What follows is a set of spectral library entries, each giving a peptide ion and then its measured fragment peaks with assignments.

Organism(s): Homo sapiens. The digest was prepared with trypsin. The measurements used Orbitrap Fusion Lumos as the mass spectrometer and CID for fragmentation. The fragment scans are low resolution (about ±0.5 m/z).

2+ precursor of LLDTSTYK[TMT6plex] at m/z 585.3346
[227.2,52] b2,
[342.1,52] b3,
[352.3,80],
[376.3,393] y1,
[377.2,47] y1 isotope,
[443.3,123] b4,
[454.2,67],
[463.5,62],
[484.3,57],
[512.2,81],
[530.3,106] b5,
[539.4,418] y2,
[540.3,110] y2 isotope,
[542.6,185],
[549.5,49],
[553.2,47],
[554.3,47],
[558.3,70],
[564.0,999],
[565.2,53],
[567.3,613],
[568.0,196],
[569.6,55],
[572.8,51],
[576.4,300] precursor-H2O 2+,
[613.2,115],
[631.3,162] b6,
[640.3,270] y3,
[641.4,55] y3 isotope,
[650.3,47],
[691.4,78],
[725.3,43],
[727.4,183] y4,
[728.4,41] y4 isotope,
[758.4,52],
[776.3,70] b7-H2O,
[794.4,117] b7,
[828.5,87] y5,
[943.5,165] y6,
[944.6,41] y6 isotope
Chance of being right: 99%

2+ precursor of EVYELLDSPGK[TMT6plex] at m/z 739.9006
[376.2,53] y1,
[406.2,24],
[433.3,35] y2,
[503.2,37] b4-H2O,
[521.2,31] b4,
[529.3,32],
[530.3,999] y3,
[531.4,92] y3 isotope,
[553.2,47],
[571.2,84],
[616.3,94] b5-H2O,
[617.4,365] y4,
[618.3,55] y4 isotope,
[625.9,71] y9 2+,
[634.3,158] b5,
[635.3,30] b5 isotope,
[703.3,30],
[714.4,58] y5-H2O,
[719.3,26],
[722.0,132],
[729.5,40],
[731.0,275] precursor-H2O 2+,
[732.4,190] y5,
[733.4,23] y5 isotope,
[747.4,96] b6,
[827.6,29] y6-H2O,
[836.3,29],
[844.4,31] b7-H2O,
[845.5,189] y6,
[846.4,37] y6 isotope,
[862.4,224] b7,
[863.4,47] b7 isotope,
[908.5,120],
[909.5,58],
[931.4,151] b8-H2O,
[932.4,29],
[949.5,587] b8,
[950.4,109] b8 isotope,
[958.6,57] y7,
[1103.5,24] b10
Chance of being right: 99%

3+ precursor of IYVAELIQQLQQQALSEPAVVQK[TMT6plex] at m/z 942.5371
[376.2,73],
[435.9,154] y6 2+,
[504.4,145] y2,
[603.3,232] y3,
[604.2,52] y3 isotope,
[689.4,63] b6,
[702.6,50] y4,
[758.3,56],
[778.4,56] b13 2+,
[802.4,124] b7,
[805.8,72],
[814.0,465] b14 2+,
[870.6,999] y6,
[871.6,150] y6 isotope,
[922.2,66],
[924.7,52],
[930.5,73] b8,
[961.6,69],
[969.6,54] b17-H2O 2+,
[975.9,84],
[999.6,93] y7,
[1012.5,67] y16 2+,
[1014.6,53],
[1027.4,53],
[1047.8,66],
[1055.4,56],
[1058.5,81] b9,
[1083.8,62],
[1086.6,192] y8,
[1103.5,51],
[1111.9,88] b20 2+,
[1112.6,78],
[1161.9,125] b21 2+,
[1171.7,95] b10,
[1177.2,57],
[1212.2,75],
[1215.0,56],
[1219.3,54],
[1938.1,58] b17-H2O,
[1955.9,53] b17
Chance of being right: 99%